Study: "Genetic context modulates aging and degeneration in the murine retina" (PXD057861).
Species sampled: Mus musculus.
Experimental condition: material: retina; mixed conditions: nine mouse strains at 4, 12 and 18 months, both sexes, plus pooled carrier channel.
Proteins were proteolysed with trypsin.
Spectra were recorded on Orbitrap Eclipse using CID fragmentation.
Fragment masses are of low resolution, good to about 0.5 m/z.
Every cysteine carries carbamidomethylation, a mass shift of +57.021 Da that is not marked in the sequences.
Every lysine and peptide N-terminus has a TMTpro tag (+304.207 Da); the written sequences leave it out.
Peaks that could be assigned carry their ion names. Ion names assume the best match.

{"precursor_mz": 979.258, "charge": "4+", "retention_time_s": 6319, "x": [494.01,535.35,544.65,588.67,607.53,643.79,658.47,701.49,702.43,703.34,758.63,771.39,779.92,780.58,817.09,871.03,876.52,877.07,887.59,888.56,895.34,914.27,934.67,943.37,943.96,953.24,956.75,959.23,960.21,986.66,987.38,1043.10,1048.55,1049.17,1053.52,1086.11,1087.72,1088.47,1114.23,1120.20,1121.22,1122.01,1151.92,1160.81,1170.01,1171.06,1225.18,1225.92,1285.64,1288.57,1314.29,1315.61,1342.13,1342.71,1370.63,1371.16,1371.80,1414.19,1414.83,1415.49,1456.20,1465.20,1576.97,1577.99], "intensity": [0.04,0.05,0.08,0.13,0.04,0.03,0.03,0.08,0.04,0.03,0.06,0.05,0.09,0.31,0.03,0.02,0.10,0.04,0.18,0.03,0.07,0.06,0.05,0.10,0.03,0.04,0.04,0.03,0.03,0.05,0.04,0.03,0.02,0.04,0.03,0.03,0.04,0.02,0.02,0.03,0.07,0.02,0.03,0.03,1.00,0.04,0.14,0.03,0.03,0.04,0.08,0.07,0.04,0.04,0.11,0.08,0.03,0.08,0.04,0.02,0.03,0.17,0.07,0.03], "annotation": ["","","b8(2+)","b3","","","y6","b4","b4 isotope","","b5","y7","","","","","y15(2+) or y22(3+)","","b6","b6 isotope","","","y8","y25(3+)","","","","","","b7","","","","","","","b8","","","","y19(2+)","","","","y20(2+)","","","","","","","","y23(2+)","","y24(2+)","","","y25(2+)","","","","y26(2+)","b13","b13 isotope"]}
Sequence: ALVIGEVTSGGCQPPQTYHVDDTHLYITIPTAR (confidence 99%)
PTMs: only the fixed ones | Formula: C167[13C]7H274N44[15N]2O54S | Theoretical neutral mass: 3913.0005 Da | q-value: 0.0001 | From protein: Retinol-binding protein 3 (Rbp3, P49194) | Organism: Mus musculus